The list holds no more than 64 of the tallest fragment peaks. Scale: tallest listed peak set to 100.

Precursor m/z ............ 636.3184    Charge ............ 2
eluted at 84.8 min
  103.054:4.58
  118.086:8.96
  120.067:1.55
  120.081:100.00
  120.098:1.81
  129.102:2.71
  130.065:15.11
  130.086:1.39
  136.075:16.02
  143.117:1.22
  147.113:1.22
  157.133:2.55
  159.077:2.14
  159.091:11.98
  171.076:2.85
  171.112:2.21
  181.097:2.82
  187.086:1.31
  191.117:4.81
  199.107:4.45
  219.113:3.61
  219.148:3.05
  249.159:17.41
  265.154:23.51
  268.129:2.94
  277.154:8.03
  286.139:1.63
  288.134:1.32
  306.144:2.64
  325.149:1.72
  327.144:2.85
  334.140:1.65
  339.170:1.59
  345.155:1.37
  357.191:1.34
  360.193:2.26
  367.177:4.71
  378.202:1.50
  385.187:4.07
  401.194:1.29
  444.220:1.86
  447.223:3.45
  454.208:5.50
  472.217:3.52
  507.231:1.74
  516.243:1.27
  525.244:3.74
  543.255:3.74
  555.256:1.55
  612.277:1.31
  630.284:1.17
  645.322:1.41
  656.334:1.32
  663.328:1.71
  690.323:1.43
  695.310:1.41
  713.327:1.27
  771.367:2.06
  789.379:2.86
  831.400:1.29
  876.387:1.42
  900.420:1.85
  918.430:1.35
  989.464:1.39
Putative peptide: IYTSPTWSAFV
Confidence: 0.99
Other contenders: nothing close
Chemical formula: C62H86N12O17 | Monoisotopic mass: 1270.6234 Da | Intensity explained: 76% | Bond coverage: 5 of 10 | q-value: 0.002 | Observed mass: 1270.622 Da | Peptide ends: one end was not made by the enzyme
Peak assignments: y1 (118.086), immonium F (120.081), immonium Y (136.075), internal SA (159.077), immonium W (159.091), internal PT-CO (171.112), internal PT-H2O (181.097), internal AF-CO (191.117), internal PT (199.107), internal AF (219.113), a2 (249.159), y2 (265.154), internal TSP-H2O (268.129), b2 (277.154), internal TSP (286.139), internal TW (288.134), internal SAF (306.144), internal WSA-H2O (327.144), internal WSA (345.155), b3-H2O (360.193), internal PTW-H2O (367.177), b3 (378.202), internal PTW (385.187), b4-H2O (447.223), internal SPTW (472.217), internal PTWSA (543.255), b6-H2O (645.322), b6 (663.328), internal PTWSAF (690.323), b7-H2O (831.400), b8-H2O (918.430), b9-H2O (989.464)

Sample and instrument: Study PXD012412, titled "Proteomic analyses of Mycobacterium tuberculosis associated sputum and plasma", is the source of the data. Species in the dataset: Mycobacterium tuberculosis and Homo sapiens. Conditions of this sample: extract: FASP tryptic digest. Enzyme: trypsin. MS/MS on Q Exactive, fragmentation by HCD.